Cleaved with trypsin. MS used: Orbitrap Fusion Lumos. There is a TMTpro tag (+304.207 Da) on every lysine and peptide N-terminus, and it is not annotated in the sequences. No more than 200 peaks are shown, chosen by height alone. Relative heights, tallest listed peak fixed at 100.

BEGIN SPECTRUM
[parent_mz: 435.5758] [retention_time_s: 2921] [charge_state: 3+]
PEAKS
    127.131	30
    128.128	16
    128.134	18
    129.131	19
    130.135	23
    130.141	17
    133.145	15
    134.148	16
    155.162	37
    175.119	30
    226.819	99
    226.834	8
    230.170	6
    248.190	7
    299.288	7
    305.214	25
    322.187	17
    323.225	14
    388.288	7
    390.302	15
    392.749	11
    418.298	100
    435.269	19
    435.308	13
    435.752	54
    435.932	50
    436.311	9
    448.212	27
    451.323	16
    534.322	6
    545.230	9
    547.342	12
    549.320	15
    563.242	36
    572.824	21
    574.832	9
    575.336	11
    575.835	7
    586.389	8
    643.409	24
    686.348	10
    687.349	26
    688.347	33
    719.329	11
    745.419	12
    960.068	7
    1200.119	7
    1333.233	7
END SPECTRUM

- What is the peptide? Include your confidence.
  IPAGVDTGDR
Reliability: confident, 99%
Also possible: none close

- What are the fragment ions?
  127.131 reporter ion | 128.128 reporter ion | 128.134 reporter ion | 129.131 reporter ion | 130.135 reporter ion | 130.141 reporter ion | 133.145 reporter ion | 134.148 reporter ion | 175.119 y1+ | 305.214 whole tag | 390.302 a1+ | 418.298 b1+ | 448.212 y4+ | 545.230 y5-H2O+ | 563.242 y5+ | 586.389 b3+ | 643.409 b4+ | 719.329 y7+

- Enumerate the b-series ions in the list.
  b1, b3 and b4.

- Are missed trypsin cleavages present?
  No site was missed.